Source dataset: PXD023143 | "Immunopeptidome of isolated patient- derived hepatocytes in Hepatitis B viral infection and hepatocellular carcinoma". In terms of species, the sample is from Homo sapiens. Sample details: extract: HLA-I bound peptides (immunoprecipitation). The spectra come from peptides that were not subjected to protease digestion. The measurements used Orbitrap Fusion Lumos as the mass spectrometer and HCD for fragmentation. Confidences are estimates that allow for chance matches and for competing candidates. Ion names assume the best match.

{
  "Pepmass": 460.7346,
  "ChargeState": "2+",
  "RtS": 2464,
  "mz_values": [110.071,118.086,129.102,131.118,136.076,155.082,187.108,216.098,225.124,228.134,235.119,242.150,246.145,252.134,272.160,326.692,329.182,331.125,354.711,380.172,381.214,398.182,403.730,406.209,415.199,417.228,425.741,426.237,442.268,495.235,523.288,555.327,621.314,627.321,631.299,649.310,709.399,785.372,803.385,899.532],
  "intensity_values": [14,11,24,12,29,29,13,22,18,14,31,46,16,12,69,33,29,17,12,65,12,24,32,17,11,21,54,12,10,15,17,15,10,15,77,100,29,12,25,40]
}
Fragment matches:
110.071	H immonium
118.086	y1
136.076	Y immonium
155.082	internal PG
235.119	b2
252.134	internal PPG
272.160	y3
329.182	y4
380.172	b3-H2O
398.182	b3
406.209	internal PPGPG
415.199	internal YPPG
426.237	y5
495.235	b4
523.288	y6
621.314	a6
631.299	b6-H2O
649.310	b6
785.372	b8-H2O
803.385	b8
Ranked matches: {"HPYPPGPGV": "almost certain"}
Molecular formula: C44H61N11O11; Precursor mass error: -0.6 ppm; Explained intensity: 57%; Protein match: Pleiotropic regulator 1 (PLRG1, O43660); Location: 98-106; Species: Homo sapiens; Order not fixed by the main ion series: H1-P2, P7-G8